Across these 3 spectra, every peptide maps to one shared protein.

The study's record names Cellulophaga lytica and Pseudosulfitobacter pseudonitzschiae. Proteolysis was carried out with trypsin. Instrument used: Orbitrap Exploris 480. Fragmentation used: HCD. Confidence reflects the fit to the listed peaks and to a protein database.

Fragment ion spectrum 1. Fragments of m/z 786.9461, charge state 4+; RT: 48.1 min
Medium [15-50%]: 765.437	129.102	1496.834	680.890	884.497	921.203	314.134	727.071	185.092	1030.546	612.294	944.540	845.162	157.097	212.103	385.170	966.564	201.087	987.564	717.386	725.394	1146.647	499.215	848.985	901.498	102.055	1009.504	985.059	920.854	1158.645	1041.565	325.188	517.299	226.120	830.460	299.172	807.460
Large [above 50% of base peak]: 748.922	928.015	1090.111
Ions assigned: 748.922 is y13^2+ | 928.015 is y17^2+ | 1090.111 is y20^2+ | 129.102 is y1-H2O | 1496.834 is y13 | 680.890 is b13-NH3^2+ | 884.497 is y16^2+ | 314.134 is b3 | 727.071 is y20^3+ | 185.092 is b2 | 1030.546 is y9 | 612.294 is b6 | 944.540 is y26^3+ | 845.162 is y23^3+ | 157.097 is a2 | 212.103 is internal PN | 385.170 is b4 | 966.564 is b9 | 201.087 is internal EA | 987.564 is y27^3+ | 717.386 is y6 | 725.394 is b7 | 1146.647 is y21^2+ | 499.215 is b5 | 848.985 is y15^2+ | 901.498 is y8 | 102.055 is imm(E) | 985.059 is b19-H2O^2+ | 920.854 is y25^3+ | 1158.645 is y10 | 1041.565 is y19^2+ | 325.188 is internal LPN | 517.299 is y4 | 226.120 is internal PQ | 830.460 is y7 | 299.172 is internal ANI | 807.460 is y22^3+
Ranking:
1) SPEANIIKLPNISASIPQLKEAIAELQEK	99%

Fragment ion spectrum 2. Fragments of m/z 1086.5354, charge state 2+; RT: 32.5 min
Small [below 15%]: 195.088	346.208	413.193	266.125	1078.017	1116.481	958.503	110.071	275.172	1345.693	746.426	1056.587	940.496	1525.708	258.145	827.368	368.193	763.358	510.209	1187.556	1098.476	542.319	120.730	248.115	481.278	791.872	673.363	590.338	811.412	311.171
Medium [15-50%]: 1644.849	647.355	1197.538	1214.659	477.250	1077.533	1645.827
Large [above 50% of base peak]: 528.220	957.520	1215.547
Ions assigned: 528.220 is b5 | 957.520 is y9 | 1215.547 is b12 | 1644.849 is y16 | 647.355 is y6 | 1197.538 is b12-H2O | 1214.659 is y12 | 477.250 is y4 | 1077.533 is precursor-H2O^2+ | 195.088 is b2 | 346.208 is y3 | 413.193 is b4 | 266.125 is b3 | 1078.017 is precursor-NH3^2+ | 1116.481 is b11 | 110.071 is imm(H) | 275.172 is y2 | 1345.693 is y13 | 746.426 is y7 | 1056.587 is y10 | 940.496 is y9-NH3 | 1525.708 is b15 | 258.145 is y2-NH3 | 827.368 is b8 | 368.193 is internal PNVG | 763.358 is b15^2+ | 510.209 is b5-H2O | 1187.556 is a12 | 1098.476 is b11-H2O | 248.115 is b3-H2O | 481.278 is internal PNVGL | 791.872 is b16^2+ | 590.338 is y5 | 311.171 is internal VPN
Ranking:
1) HGAFDPTTMGTVPNVGLMAQK	99%

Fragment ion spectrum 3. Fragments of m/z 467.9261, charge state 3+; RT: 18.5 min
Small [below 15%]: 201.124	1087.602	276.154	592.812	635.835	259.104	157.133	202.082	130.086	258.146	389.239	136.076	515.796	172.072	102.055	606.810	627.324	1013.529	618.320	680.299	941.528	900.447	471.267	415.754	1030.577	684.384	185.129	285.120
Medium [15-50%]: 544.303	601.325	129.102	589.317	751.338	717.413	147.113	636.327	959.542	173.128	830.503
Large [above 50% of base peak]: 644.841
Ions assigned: 644.841 is y12^2+ | 544.303 is y10^2+ | 601.325 is y11^2+ | 129.102 is y1-H2O | 589.317 is y5 | 717.413 is y6 | 147.113 is y1 | 636.327 is y12-NH3^2+ | 959.542 is y8 | 173.128 is a2 | 830.503 is y7 | 201.124 is b2 | 1087.602 is y10 | 276.154 is y2 | 592.812 is y11-NH3^2+ | 635.835 is y12-H2O^2+ | 259.104 is internal SNG | 202.082 is internal SN | 130.086 is y1-NH3 | 258.146 is y2-H2O | 389.239 is y3 | 515.796 is y9^2+ | 172.072 is internal NG | 102.055 is imm(E) | 1013.529 is b10 | 941.528 is y8-H2O | 471.267 is y8-H2O^2+ | 415.754 is y7^2+ | 1030.577 is y9
Ranking:
1) ISNGAEIKAEIEK	99%

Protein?
Isocitrate dehydrogenase [NADP] (Celly_0015, F0RFA8, Cellulophaga lytica).

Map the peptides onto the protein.
SPEANIIKLPNISASIPQLKEAIAELQEK (73-101), ISNGAEIKAEIEK (305-317), HGAFDPTTMGTVPNVGLMAQK (392-412).

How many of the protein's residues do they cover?
The coverage comes to 63 of 736 residues, or 9%.